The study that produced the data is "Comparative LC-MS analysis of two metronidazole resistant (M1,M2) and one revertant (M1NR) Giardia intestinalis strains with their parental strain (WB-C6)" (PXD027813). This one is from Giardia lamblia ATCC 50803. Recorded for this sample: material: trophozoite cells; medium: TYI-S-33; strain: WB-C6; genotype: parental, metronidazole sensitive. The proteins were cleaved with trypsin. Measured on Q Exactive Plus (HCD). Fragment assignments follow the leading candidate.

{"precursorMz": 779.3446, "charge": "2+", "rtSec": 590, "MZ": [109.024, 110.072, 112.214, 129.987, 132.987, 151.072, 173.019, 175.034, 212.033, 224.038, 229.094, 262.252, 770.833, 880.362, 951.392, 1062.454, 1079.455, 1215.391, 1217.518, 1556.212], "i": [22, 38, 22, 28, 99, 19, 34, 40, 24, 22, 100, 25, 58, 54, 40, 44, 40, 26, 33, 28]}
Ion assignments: 880.362 (y8), 951.392 (y9 +A), 1079.455 (y10 +Q), 229.094 (b2 +NN), 770.833 (precursor-NH3++), 110.072 (imm H)
Top hit: NNLHQAGSTDQC(cam)GR, probability 0.90
Modified residues: carbamidomethylation on C12; Monoisotopic mass: 1556.6750 Da; Error: -0.2 ppm; Share of listed intensity explained: 42%; Backbone bonds with an ion: 4 of 13; Source protein: Kinase, NEK (GL50803_0015409, A8BH19); Precursor neutral mass: 1556.675 Da